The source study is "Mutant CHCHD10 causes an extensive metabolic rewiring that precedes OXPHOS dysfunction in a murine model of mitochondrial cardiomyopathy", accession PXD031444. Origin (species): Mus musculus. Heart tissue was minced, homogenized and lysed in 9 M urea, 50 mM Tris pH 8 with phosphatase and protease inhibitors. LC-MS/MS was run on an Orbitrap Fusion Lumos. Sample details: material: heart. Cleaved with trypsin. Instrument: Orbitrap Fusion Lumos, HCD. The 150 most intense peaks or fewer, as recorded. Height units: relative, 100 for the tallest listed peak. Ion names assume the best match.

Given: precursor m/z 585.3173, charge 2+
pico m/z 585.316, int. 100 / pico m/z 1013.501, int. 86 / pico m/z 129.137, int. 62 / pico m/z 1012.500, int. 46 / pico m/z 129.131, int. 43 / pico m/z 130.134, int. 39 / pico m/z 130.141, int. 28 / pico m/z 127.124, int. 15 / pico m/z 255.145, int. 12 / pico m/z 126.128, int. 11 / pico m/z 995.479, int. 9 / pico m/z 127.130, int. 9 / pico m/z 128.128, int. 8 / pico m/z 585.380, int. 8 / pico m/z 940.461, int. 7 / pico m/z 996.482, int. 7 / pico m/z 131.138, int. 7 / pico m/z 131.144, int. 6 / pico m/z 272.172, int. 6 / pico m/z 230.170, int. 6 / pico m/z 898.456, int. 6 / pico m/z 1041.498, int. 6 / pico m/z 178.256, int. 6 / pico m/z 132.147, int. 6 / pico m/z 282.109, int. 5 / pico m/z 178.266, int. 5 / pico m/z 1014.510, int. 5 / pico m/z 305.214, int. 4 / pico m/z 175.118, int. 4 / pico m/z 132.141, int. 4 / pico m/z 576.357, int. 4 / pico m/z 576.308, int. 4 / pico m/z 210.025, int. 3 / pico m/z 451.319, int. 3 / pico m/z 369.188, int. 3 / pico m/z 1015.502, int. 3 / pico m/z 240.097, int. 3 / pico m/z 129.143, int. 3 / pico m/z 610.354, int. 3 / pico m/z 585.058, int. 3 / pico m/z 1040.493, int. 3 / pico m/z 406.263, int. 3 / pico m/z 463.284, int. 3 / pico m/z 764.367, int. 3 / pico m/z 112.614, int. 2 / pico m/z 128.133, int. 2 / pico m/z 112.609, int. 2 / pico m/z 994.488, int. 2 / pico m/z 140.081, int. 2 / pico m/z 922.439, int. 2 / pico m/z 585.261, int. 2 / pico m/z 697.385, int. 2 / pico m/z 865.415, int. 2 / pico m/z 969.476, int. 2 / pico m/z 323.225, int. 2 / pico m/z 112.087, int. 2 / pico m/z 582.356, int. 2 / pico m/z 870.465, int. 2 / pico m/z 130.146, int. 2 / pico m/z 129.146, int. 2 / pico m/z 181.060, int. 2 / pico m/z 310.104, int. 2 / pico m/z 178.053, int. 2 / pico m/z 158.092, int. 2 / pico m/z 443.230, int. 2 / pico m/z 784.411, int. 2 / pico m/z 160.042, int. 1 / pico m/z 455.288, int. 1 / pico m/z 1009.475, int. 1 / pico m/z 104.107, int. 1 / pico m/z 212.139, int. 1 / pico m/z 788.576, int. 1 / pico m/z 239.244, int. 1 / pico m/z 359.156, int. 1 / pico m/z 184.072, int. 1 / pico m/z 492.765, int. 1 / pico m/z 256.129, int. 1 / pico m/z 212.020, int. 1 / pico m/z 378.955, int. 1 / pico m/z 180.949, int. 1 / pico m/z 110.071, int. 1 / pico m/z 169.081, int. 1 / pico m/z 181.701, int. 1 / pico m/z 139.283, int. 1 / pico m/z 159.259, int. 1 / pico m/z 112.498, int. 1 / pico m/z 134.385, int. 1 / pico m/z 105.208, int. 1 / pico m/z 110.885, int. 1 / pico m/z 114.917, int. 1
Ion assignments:
175.12	y1
272.17	y2
764.37	y7
406.26	b1
463.28	b2
610.35	b3
697.39	b4
784.41	b5
898.46	b6
158.09	y1-NH3
255.15	y2-NH3
369.19	y3-NH3
582.36	a3
870.47	a6
576.31	precursor-H2O^2+
585.32	precursor^2+
112.09	Imm-R-NH3
305.21	tag ion
126.13	reporter
127.12	reporter
127.13	reporter
128.13	reporter
128.13	reporter
129.13	reporter
129.14	reporter
129.14	reporter
129.15	reporter
130.13	reporter
130.14	reporter
130.15	reporter
131.14	reporter
131.14	reporter
132.14	reporter
132.15	reporter
Top hit: [+304.2071]-TGFSSNPR, probability 99%
PTMs: a TMTpro tag on the N-terminus | Molecular formula: C44[13C]7H81N13[15N]2O16 | Calculated monoisotopic mass: 1168.6161 Da | Error: +3.3 ppm | Explained intensity: 60% | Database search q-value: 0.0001 | Source protein: Cartilage intermediate layer protein 1 (Cilp, Q66K08) | Protein's organism: Mus musculus | Measured neutral mass: 1168.620 Da